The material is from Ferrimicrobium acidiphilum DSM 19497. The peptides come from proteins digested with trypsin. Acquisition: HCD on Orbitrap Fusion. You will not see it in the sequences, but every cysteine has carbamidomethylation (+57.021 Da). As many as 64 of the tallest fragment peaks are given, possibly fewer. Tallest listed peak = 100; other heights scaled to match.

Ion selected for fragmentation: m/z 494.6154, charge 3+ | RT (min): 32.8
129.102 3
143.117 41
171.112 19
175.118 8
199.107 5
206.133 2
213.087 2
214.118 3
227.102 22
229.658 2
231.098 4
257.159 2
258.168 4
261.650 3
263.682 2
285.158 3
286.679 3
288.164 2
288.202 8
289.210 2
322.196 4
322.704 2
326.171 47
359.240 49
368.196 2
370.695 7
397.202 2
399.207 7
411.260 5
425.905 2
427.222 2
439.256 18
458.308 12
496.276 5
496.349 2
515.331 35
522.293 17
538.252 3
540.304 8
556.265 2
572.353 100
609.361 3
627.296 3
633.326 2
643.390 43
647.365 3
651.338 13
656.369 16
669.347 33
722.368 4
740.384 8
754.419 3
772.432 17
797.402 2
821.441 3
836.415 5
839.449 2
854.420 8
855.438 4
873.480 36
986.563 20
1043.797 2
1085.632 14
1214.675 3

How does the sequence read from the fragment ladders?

The precursor's neutral mass is 1480.824 Da, given m/z 494.6154 and charge 3+.

The y ladder begins at 19.018 (water plus a proton) and is read from the C-terminus:
y1 175.118: +156.100 = R
y2 288.202: +113.084 = L/I
y3 359.240: +71.038 = A
y4 458.308: +99.068 = V
y5 515.331: +57.023 = G
y6 572.353: +57.022 = G
y7 643.390: +71.037 = A
y8 772.432: +129.042 = E
y9 873.480: +101.048 = T
y10 986.563: +113.083 = L/I
y11 1085.632: +99.069 = V
y12 1214.675: +129.043 = E
The gap from the last y ion to the whole peptide (MH+) is 267.16, which corresponds to residues left unassigned

The b series is read from the N-terminus and starts from a proton (1.007):
b2 171.112: +170.105 = a mass that would fit A + V, or G + L/I
b 496.276: +325.164 = residues left unassigned
b 609.361: +113.085 = L/I
b 839.449: +230.088 = a mass that would fit E + T

The complement of y 1214.675 lies 97.05 from b 171.112: P

Partial sequence: <170.105>PEVLTEAGGVALR. Leu and Ile weigh the same, so both are written L.

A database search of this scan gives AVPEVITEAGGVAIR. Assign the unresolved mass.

170.105 = AV (calculated 170.106)
Total: 1480.825 Da calculated, 1480.824 Da from the precursor.

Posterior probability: 0.99
Labelled peaks:
| m/z | ion |
|---|---|
| 143.117 | a2 |
| 171.112 | b2 |
| 175.118 | y1 |
| 199.107 | internal PE-CO |
| 213.087 | internal TE-H2O |
| 214.118 | internal GGV |
| 227.102 | internal PE |
| 229.658 | y4++ |
| 231.098 | internal TE |
| 258.168 | y5++ |
| 285.158 | internal AGGV |
| 286.679 | y6++ |
| 288.202 | y2 |
| 322.196 | y7++ |
| 326.171 | internal VPE |
| 359.240 | y3 |
| 439.256 | internal PEVI |
| 458.308 | y4 |
| 496.276 | b5 |
| 515.331 | y5 |
| 540.304 | internal PEVIT |
| 572.353 | y6 |
| 609.361 | b6 |
| 643.390 | y7 |
| 647.365 | y13-H2O++ |
| 656.369 | y13++ |
| 669.347 | internal PEVITE |
| 754.419 | y8-H2O |
| 772.432 | y8 |
| 821.441 | b8-H2O |
| 839.449 | b8 |
| 873.480 | y9 |
| 986.563 | y10 |
| 1085.632 | y11 |
| 1214.675 | y12 |